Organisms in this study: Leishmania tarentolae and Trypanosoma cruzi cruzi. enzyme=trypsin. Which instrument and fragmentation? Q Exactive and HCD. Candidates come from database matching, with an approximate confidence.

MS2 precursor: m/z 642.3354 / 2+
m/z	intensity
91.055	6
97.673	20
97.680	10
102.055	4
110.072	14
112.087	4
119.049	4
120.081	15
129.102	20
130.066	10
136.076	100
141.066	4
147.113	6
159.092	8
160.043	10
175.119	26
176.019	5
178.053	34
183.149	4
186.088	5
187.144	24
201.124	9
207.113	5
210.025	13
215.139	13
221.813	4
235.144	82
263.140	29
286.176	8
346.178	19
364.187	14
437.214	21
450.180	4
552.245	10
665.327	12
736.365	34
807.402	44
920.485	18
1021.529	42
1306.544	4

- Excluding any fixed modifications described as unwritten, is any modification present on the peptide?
  Nope.

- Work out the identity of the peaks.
  R-NH3 immonium at 112.087, F immonium at 120.081, Y immonium at 136.076, y1 at 175.119, internal TL-CO at 187.144, internal VT at 201.124, internal TL at 215.139, a2 at 235.144, b2 at 263.140, internal TLA at 286.176, b3-H2O at 346.178, b3 at 364.187, y3 at 437.214, y4 at 552.245, y5 at 665.327, y6 at 736.365, y7 at 807.402, y8 at 920.485, y9 at 1021.529

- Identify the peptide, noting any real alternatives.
  YVTLAAIDFDR
Reliability: 0.99

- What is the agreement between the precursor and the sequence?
  The computed m/z is 642.3352; the error is therefore +0.4 ppm.

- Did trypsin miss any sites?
  Zero.